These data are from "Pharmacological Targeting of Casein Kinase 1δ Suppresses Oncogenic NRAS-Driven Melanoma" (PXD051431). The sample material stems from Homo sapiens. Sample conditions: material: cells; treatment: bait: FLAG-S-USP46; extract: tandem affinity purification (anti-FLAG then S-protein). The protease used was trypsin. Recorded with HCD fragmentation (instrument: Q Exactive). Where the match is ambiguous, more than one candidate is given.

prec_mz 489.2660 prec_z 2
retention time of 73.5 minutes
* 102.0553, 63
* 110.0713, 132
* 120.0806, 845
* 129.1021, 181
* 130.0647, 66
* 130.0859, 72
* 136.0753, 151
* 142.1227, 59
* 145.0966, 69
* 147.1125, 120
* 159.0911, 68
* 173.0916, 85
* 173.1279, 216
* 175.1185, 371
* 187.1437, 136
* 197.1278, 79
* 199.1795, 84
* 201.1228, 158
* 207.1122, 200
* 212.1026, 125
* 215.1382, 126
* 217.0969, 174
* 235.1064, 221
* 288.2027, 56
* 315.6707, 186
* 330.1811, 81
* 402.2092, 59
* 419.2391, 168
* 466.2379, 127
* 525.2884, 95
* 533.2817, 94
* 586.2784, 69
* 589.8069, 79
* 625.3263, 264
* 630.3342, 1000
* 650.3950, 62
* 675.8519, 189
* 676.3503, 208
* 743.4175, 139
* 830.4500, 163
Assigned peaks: y1+ +R = 175.12; y3+ +PF = 419.24; y4+ +N = 533.28; y5+ +P = 630.33; y5++ = 315.67; y6+ +L = 743.42; y7+ +S = 830.45; b2+ +FS = 235.11; y3-NH3+ = 402.21; b2-H2O+ = 217.10; b3-H2O+ = 330.18; a2+ = 207.11; internal SL-CO = 173.13; internal SL = 201.12; internal PN = 212.10; imm F = 120.08
Interpretation: FSLPNPFR, 0.99
Elemental formula: C47H68N12O11
Monoisotopic mass: 976.5131 Da
Observed mass: 976.517 Da